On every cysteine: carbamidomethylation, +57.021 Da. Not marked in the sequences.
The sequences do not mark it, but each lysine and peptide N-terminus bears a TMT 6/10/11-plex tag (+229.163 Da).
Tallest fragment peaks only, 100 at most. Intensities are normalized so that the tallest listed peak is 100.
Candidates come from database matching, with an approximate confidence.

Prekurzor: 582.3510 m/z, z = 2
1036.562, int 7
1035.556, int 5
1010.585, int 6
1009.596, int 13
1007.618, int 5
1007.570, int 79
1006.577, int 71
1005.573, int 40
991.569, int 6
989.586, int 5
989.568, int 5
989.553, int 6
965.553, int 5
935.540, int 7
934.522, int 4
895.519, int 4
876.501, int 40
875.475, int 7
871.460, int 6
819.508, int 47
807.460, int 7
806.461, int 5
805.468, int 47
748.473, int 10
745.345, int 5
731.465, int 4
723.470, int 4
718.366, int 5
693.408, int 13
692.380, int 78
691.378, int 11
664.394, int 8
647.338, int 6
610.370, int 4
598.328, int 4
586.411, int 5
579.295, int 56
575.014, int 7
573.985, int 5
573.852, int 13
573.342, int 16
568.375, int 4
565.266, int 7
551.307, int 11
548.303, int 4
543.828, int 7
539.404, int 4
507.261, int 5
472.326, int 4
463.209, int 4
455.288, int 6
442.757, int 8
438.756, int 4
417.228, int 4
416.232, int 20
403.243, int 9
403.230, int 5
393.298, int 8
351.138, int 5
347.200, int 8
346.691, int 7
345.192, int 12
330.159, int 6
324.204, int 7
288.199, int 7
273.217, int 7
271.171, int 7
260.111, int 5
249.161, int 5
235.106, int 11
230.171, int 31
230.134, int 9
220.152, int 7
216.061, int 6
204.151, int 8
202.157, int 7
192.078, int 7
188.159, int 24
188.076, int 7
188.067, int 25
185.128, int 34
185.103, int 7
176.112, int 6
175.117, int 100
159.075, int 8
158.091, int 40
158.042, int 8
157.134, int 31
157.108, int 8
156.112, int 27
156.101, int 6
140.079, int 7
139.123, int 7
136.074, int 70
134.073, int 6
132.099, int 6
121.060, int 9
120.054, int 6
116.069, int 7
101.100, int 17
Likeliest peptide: DAYLLALR, probability 99%
PTMs: only the fixed ones
Formula: C51[13C]4H91N12[15N]O14
Calculated monoisotopic mass: 1162.6913 Da
Precursor mass error: -3.3 ppm
Bond coverage: 7 of 7
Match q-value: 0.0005
Order not shown by the fragments: none
Fragment ions: y1 175.12, b4 692.38, immonium Y 136.07, b3 579.30, y7 819.51, b5 805.47, b6 876.50, y1-NH3 158.09, LA internal 185.13, cleaved tag 230.17, LA-CO internal 157.13, b2 416.23, precursor-H2O^2 573.34, b1 345.19, a3 551.31, AY internal 235.11, y6 748.47, y1-H2O 157.11, y2 288.20, y2-NH3 271.17, b7 989.59, y4 472.33, y5-NH3 568.38

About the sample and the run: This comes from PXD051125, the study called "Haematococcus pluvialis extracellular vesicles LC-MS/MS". Experimental condition: organism: Haematococcus pluvialis; material: extracellular vesicles from culture medium; treatment: high light (350 µmol/m2/s) and sodium acetate (45 mM) stress; extract: exosome protein extraction kit, tryptic peptides; method: TMT labelling, HPLC fractionation, LC-MS/MS. Protease: trypsin.